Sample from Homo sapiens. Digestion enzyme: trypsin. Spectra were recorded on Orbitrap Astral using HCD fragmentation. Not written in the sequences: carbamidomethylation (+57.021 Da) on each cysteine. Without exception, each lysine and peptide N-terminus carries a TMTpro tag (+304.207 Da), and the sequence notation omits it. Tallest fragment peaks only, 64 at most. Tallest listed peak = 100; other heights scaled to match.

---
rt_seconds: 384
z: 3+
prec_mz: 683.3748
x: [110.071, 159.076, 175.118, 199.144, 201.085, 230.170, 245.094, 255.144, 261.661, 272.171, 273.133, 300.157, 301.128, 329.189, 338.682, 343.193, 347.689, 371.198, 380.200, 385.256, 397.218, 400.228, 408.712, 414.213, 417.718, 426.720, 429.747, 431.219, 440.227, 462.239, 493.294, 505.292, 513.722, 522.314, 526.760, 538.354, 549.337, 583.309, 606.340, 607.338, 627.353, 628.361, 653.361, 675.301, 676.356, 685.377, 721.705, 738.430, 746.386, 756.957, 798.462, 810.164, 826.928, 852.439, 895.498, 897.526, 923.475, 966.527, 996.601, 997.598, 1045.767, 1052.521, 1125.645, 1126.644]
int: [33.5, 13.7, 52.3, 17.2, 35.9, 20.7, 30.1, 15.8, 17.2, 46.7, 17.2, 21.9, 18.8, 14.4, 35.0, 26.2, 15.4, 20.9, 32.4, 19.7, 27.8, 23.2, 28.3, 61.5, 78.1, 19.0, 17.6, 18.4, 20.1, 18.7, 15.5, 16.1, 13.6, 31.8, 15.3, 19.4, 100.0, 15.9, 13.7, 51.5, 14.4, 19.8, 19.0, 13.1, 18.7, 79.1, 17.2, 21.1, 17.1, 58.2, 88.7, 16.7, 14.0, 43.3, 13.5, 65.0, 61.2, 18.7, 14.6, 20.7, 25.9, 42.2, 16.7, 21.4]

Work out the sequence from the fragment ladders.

Charge 3+ and m/z 683.3748 put the neutral mass of the precursor at 2047.103 Da.

y ladder from the C-terminus, baseline water + proton = 19.018:
y1 175.118: +156.100 = R
y2 272.171: +97.053 = P
y3 385.256: +113.085 = L/I
y4 522.314: +137.058 = H
y5 685.377: +163.063 = Y
y6 798.462: +113.085 = L/I
y7 897.526: +99.064 = V
y8 996.601: +99.075 = V
y9 1125.645: +129.044 = E
Going from the last y ion to the whole peptide (MH+): 922.46 = a gap that this step does not resolve

b ladder as read from the N-terminus, with a proton (1.007) as the base:
b2 493.294: +492.287 = a gap that may be G + M, or S + T, after taking off the terminal +304.21 (this step gives no order)
b3 607.338: +114.044 = N
b ion 852.439: +245.101 = a gap that may be M + N (this step gives no order)
b ion 923.475: +71.036 = A
b ion 1052.521: +129.046 = E

That gives [492.287 Da]N[245.101 Da]AEVVLYHLPR; these steps do not settle the rest. L is written for L/I.

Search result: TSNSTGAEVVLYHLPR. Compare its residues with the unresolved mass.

The gap of 492.287 is (tmtpro)-TS, calculated 492.287.
The gap of 245.101 is STG, calculated 245.101.
Calculated mass 2047.102 Da; observed 2047.103 Da.

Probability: 0.99
Ion assignments: 110.07 is imm(H), 159.08 is internal-TG, 175.12 is y1, 199.14 is internal-VV, 201.09 is internal-AE, 255.14 is y2-NH3, 261.66 is y4++, 272.17 is y2, 273.13 is internal-YH-CO, 300.16 is internal-AEV, 301.13 is internal-YH, 343.19 is y5++, 385.26 is y3, 414.21 is internal-LYH, 493.29 is b2, 505.29 is y4-NH3, 522.31 is y4, 607.34 is b3, 627.35 is y11++, 676.36 is b4-H2O, 685.38 is y5, 798.46 is y6, 852.44 is b6, 897.53 is y7, 923.48 is b7, 996.60 is y8, 1052.52 is b8, 1125.65 is y9, 1126.64 is y9 iso1